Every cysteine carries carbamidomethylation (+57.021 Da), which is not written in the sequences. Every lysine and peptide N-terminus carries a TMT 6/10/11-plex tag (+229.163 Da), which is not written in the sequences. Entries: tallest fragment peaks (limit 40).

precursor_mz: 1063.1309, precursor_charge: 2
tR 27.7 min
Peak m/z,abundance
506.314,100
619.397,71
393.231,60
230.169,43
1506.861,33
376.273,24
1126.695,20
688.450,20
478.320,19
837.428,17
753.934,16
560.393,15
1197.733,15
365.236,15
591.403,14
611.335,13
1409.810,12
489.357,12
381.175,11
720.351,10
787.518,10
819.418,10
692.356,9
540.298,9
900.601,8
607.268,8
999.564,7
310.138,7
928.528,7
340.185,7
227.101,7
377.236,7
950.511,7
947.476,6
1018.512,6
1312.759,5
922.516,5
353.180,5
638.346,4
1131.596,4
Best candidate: YLLPPDAPELVQAIK - 0.99
PTMs: only the fixed ones; Calculated mass: 2124.2600 Da; Precursor error: -6.0 ppm; Explained intensity: 84%; Bond coverage: 13 of 14; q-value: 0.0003; Order not shown by the fragments: P8-E9
Fragment matches: [(506.31, "b2"), (619.40, "b3"), (393.23, "b1"), (230.17, "cleaved tag"), (1506.86, "y12"), (376.27, "y1"), (1126.70, "y8"), (688.45, "y4"), (478.32, "a2"), (753.93, "y12^2"), (560.39, "y3"), (1197.73, "y9"), (365.24, "a1"), (591.40, "a3"), (1409.81, "y11"), (489.36, "y2"), (381.18, "internal PPDA"), (787.52, "y5"), (900.60, "y6"), (607.27, "internal PPDAPE"), (999.56, "b7"), (310.14, "internal PPD"), (928.53, "b6"), (340.19, "internal PEL"), (227.10, "internal PE"), (1312.76, "y10"), (638.35, "internal PELVQA")]

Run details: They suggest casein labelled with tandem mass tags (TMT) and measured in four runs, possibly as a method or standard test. Protease for the digest: trypsin. The technique used to fragment the peptides was HCD.